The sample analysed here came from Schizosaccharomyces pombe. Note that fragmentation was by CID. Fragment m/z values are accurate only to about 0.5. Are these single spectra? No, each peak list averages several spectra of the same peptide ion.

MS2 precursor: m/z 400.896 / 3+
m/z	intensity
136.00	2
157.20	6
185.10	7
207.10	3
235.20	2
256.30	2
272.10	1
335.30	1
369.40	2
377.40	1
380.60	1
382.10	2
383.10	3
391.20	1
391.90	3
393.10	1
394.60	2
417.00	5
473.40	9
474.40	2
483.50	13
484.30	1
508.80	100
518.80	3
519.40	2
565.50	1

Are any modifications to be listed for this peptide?
No, none.

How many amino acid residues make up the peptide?
11 residues long.

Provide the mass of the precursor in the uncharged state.
1199.666 Da, which is the difference m/z − 1.00728 multiplied by 3.

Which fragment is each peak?
a2 = 157.20; b2 = 185.10; y7^2 = 417.00; y8^2 = 473.40; y9^2 = 508.80; b10-H2O^2 = 518.80

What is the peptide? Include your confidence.
ALALYGHLSQK, 0.99

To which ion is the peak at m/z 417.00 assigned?
m/z 417.00 is identified as y7^2, representing the last 7 residues (YGHLSQK), charge 2+.

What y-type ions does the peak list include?
y7, y8 and y9.

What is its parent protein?
Uncharacterized protein C777.12c (SPCC777.12c, O74551), residues 187 to 197.